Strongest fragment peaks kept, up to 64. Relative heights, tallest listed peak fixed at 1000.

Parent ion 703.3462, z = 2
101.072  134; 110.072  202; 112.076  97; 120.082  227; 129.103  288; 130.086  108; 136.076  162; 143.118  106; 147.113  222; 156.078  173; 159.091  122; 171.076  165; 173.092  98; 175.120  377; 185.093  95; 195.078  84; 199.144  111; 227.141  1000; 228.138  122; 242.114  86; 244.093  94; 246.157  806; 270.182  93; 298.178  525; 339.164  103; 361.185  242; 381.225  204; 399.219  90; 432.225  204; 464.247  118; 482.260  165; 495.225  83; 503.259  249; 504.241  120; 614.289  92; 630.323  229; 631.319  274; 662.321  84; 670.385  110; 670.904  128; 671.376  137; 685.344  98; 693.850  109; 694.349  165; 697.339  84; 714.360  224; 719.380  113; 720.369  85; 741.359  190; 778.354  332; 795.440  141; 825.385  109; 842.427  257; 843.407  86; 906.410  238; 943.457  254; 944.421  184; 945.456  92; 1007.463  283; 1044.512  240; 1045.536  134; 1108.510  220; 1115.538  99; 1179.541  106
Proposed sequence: (+27.99)-VVATTQM(+15.99)QAADAR
ID confidence: 90%
Formula: C56H96N18O22S; Mass error: +7.9 ppm; Explained intensity: 52%; Backbone bonds with an ion: 11 of 12; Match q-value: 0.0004; Source protein: Aminopeptidase N (ANPEP, P15144); Position in protein: 206-218; Organism: Homo sapiens; Measured neutral mass: 1404.678 Da
What each peak is:
101.072  134 immonium Q; 110.072  202 ?; 112.076  97 ?; 120.082  227 ?; 129.103  288 ?; 130.086  108 ?; 136.076  162 ?; 143.118  106 ?; 147.113  222 ?; 156.078  173 ?; 159.091  122 ?; 171.076  165 ?; 173.092  98 int. AT; 175.120  377 y1; 185.093  95 ?; 195.078  84 ?; 199.144  111 a2; 227.141  1000 b2; 228.138  122 ?; 242.114  86 ?; 244.093  94 ?; 246.157  806 y2; 270.182  93 a3; 298.178  525 b3; 339.164  103 ?; 361.185  242 y3; 381.225  204 ?; 399.219  90 ?; 432.225  204 y4; 464.247  118 ?; 482.260  165 b5-H2O; 495.225  83 y9-H2O 2+; 503.259  249 y5; 504.241  120 y9 2+; 614.289  92 y6-NH3; 630.323  229 ?; 631.319  274 y6; 662.321  84 ?; 670.385  110 ?; 670.904  128 ?; 671.376  137 ?; 685.344  98 ?; 693.850  109 ?; 694.349  165 ?; 697.339  84 ?; 714.360  224 y7-CH4SO; 719.380  113 ?; 720.369  85 ?; 741.359  190 ?; 778.354  332 y7; 795.440  141 ?; 825.385  109 ?; 842.427  257 ?; 843.407  86 ?; 906.410  238 y8; 943.457  254 ?; 944.421  184 ?; 945.456  92 ?; 1007.463  283 y9; 1044.512  240 y10-CH4SO; 1045.536  134 ?; 1108.510  220 y10; 1115.538  99 ?; 1179.541  106 y11

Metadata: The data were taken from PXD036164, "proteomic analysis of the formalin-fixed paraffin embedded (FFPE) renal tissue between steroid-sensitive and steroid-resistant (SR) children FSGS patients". The sample material stems from Homo sapiens. Pediatric focal segmental glomerulosclerosis patients were compared by steroid response to find proteins and pathways linked to steroid resistance. Formalin-fixed paraffin-embedded renal biopsies from steroid-sensitive and steroid-resistant patients were profiled by label-free LC-MS/MS proteomics. Sample conditions: material: kidney biopsy, formalin-fixed paraffin-embedded; clinical group: focal segmental glomerulosclerosis (children). Digestion: trypsin. The spectra come from Q Exactive HF, and fragmentation was by HCD.